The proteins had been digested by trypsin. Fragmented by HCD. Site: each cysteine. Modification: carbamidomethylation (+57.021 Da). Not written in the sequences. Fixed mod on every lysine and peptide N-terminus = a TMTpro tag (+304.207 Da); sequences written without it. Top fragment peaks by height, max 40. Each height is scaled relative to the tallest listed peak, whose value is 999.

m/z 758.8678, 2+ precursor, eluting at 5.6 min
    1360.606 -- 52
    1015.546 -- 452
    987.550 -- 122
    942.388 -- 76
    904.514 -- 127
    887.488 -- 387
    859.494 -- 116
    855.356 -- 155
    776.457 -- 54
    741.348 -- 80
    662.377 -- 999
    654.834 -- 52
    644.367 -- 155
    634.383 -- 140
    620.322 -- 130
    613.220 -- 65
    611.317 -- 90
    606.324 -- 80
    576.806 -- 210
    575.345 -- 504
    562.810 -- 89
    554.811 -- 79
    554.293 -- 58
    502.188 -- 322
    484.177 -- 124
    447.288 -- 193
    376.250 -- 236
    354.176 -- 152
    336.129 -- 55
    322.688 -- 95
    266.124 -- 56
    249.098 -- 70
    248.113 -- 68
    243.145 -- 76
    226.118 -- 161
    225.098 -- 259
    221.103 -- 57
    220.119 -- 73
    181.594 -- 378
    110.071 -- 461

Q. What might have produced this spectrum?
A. AAQSPQQHSSGD 0.99

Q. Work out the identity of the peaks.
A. 110.071: immonium H, 225.098: internal HS, 226.118: internal PQ, 266.124: internal QH, 354.176: internal PQQ, 376.250: b1, 447.288: b2, 484.177: y5-H2O, 502.188: y5, 575.345: b3, 576.806: b8^2, 611.317: b9-H2O^2, 613.220: y6-NH3, 620.322: b9^2, 634.383: a4, 644.367: b4-H2O, 654.834: b10-H2O^2, 662.377: b4, 855.356: y8, 859.494: a6, 887.488: b6, 942.388: y9, 987.550: a7, 1015.546: b7

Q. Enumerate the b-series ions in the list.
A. b1, b2, b3, b4, b6, b7, b8 and b9.

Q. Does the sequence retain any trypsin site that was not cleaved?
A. Missed sites: 0.